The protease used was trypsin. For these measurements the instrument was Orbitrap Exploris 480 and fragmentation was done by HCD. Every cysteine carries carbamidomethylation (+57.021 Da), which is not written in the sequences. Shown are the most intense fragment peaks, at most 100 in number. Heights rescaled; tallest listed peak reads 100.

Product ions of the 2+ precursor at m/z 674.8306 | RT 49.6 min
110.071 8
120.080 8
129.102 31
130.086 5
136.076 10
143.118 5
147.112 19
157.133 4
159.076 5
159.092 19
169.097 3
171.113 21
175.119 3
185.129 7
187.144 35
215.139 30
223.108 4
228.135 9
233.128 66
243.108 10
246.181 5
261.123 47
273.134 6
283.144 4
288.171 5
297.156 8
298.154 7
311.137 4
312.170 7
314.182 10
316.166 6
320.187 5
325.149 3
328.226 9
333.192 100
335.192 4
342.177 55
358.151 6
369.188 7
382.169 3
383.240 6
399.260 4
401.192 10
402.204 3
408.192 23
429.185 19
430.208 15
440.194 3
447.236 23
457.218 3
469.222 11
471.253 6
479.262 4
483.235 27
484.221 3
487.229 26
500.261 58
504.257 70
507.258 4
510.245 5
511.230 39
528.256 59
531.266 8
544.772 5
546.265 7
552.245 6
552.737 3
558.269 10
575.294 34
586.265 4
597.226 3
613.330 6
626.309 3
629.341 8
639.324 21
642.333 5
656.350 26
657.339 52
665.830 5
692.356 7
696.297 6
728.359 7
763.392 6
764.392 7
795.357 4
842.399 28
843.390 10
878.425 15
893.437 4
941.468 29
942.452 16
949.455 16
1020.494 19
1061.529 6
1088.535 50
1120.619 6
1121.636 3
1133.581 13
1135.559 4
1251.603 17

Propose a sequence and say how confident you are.
PYFVNDETHVK - 99%

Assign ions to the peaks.
110.071 immonium H | 120.080 immonium F | 129.102 y1-H2O | 130.086 y1-NH3 | 136.076 immonium Y | 147.112 y1 | 233.128 a2 | 246.181 y2 | 261.123 b2 | 383.240 y3 | 408.192 b3 | 479.262 a4 | 507.258 b4 | 544.772 y9++ | 552.245 b9++ | 613.330 y5 | 626.309 y10++ | 665.830 p-H2O++ | 728.359 y6 | 842.399 y7 | 941.468 y8 | 1088.535 y9 | 1251.603 y10

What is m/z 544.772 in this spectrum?
The ion observed at m/z 544.772 is y9++. It represents the last 9 residues (FVNDETHVK), charge 2+.